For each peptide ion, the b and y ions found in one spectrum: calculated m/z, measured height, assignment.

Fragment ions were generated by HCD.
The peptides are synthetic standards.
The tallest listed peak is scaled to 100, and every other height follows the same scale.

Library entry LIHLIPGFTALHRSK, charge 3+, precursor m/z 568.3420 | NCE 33
147.113	17	y1+
227.175	8	b2+
234.145	5	y2+
264.156	7	y4++
320.698	9	y5++
356.217	9	y6++
364.234	78	b3+
390.246	12	y3+
406.741	12	y7++
477.318	32	b4+
480.275	3	y8++
508.785	3	y9++
527.305	49	y4+
557.312	100	y10++
590.402	25	b5+
613.854	23	y11++
640.389	36	y5+
670.396	11	y12++
711.426	34	y6+
738.925	10	y13++
744.477	5	b7+
812.474	25	y7+
891.545	3	b8+
1016.564	8	y9+
1113.616	36	y10+
1226.700	4	y11+

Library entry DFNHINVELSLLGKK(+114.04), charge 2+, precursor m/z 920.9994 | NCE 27
261.156	40	y1+
389.251	25	y2+
446.272	100	y3+
514.204	49	b4+
559.356	24	y4+
627.289	57	b5+
672.440	13	y5+
732.930	33	y12++
741.331	18	b6+
759.472	40	y6+
789.952	21	y13++
840.400	34	b7+
863.486	33	y14++
872.556	26	y7+
969.442	25	b8+
1001.599	34	y8+
1082.526	27	b9+
1214.710	88	y10+
1282.643	19	b11+
1327.794	31	y11+
1395.727	40	b12+
1452.748	17	b13+

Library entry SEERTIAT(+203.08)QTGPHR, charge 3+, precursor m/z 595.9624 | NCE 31
175.119	74	y1+
205.119	3	y3++
217.082	16	b2+
233.630	14	y4++
284.154	16	y5++
394.201	5	b7++
409.231	34	y3+
466.252	72	y4+
502.226	18	b4+
567.300	100	y5+
603.273	16	b5+
695.358	31	y6+
716.357	33	b6+
787.394	69	b7+

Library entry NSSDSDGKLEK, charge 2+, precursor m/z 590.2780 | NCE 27
147.113	50	y1+
202.082	69	b2+
276.155	12	y2+
389.239	12	y3+
404.141	12	b4+
489.741	81	y9++
533.257	75	y10++
574.356	19	y5+
689.383	12	y6+
776.415	31	y7+
891.442	44	y8+
904.401	12	b9+
978.474	100	y9+

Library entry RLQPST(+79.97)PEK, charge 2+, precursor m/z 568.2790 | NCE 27
147.113	26	y1+
270.192	4	b2+
276.155	3	y2+
373.208	100	y3+
398.251	45	b3+
495.304	4	b4+
582.336	12	b5+
738.307	20	y6+
763.350	5	b6+
979.450	2	y8+
989.445	32	b8+

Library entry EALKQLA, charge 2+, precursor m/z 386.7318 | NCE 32
201.087	42	b2+
203.139	54	y2+
314.171	35	b3+
331.198	38	y3+
442.266	54	b4+
459.293	100	y4+
570.325	54	b5+
572.377	31	y5+

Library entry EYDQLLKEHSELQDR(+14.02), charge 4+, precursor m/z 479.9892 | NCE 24
189.135	4	y1+
304.162	13	y2+
381.193	1	y6++
385.863	5	y9+++
423.558	8	y10+++
432.220	15	y3+
461.253	21	y11+++
503.939	17	y12+++
514.244	2	y8++
542.281	100	y13+++
545.304	6	y4+
578.291	6	y9++
578.785	4	b9++
596.636	13	y14+++
634.833	7	y10++
674.347	3	y5+
691.375	8	y11++
743.365	2	b12++
761.379	2	y6+

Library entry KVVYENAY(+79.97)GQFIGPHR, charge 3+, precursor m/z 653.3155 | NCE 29
175.119	13	y1+
205.119	4	y3++
228.171	3	b2+
233.630	9	y4++
290.172	8	y5++
312.178	3	y2+
327.239	9	b3+
363.706	6	y6++
409.231	20	y3+
456.246	4	y8++
466.252	100	y4+
490.302	5	b4+
524.231	6	b8++
552.742	4	b9++
577.761	2	y9++
579.336	46	y5+
613.279	2	y10++
616.771	3	b10++
619.345	6	b5+
670.301	6	y11++
690.305	4	b11++
726.405	32	y6+
733.388	7	b6+
734.822	3	y12++
804.425	21	b7+
816.354	7	y13++
854.463	4	y7+
865.888	6	y14++
911.485	19	y8+
915.422	2	y15++
1047.455	6	b8+
1104.476	6	b9+
1154.514	5	y9+
1225.551	2	y10+
1232.535	14	b10+
1379.603	5	b11+